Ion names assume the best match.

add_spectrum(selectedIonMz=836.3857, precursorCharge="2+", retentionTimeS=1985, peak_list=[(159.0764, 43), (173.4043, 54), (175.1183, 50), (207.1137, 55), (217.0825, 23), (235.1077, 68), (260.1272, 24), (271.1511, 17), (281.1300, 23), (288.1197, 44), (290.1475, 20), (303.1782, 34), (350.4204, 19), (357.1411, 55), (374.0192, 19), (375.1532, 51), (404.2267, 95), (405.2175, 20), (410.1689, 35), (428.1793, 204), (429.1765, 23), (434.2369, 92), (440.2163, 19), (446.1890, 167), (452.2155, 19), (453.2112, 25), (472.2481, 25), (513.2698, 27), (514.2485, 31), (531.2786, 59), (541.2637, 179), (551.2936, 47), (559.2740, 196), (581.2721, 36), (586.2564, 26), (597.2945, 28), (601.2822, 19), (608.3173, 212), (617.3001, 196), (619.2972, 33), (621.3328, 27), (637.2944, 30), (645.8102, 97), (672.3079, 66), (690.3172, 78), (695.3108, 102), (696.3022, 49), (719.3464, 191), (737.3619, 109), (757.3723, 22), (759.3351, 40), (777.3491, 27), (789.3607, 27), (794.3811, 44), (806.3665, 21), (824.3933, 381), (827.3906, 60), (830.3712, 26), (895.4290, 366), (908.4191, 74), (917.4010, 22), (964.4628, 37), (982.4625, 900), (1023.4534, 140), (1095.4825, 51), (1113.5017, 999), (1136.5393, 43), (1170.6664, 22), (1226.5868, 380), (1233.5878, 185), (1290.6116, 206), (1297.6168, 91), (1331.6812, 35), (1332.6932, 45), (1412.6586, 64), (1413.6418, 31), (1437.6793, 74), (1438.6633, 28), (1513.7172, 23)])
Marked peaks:
b2: 159.08
y1: 175.12
TD internal: 217.08
b3: 260.13
ATD internal: 288.12
y2: 303.18
b4-H2O: 357.14
b4: 375.15
y3: 404.23
b5-H2O: 428.18
b5: 446.19
a6: 531.28
b6-H2O: 541.26
y4: 551.29
b6: 559.27
y5: 608.32
b7-H2O: 672.31
b7: 690.32
y6-H2O: 719.35
y6: 737.36
b8-H2O: 759.34
b8: 777.35
y7: 824.39
prec-H2O++: 827.39
b9-H2O: 830.37
y8: 895.43
b10-H2O: 917.40
y9-H2O: 964.46
y9: 982.46
y10-H2O: 1095.48
y10: 1113.50
y11: 1226.59
y12: 1297.62
y13: 1412.66
y14: 1513.72
Best hit: SATDALMSASQ[Deamidated]GFTQR, 0.99
Modified residues: deamidation on Q11; Chemical formula: C68H110N20O27S; Monoisotopic mass: 1670.7570 Da; Precursor error: -0.1 ppm; Bonds covered: 14 of 15; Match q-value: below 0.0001; Protein match: Chaperone protein DnaK (dnaK, A0A0D8FY77); Taxon: Ferrimicrobium acidiphilum

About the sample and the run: In terms of species, the sample is from Ferrimicrobium acidiphilum DSM 19497. Experimental condition: strain: DSM 19497; material: cells. The digestion used trypsin. Fragmentation by HCD; spectra measured on Orbitrap Fusion.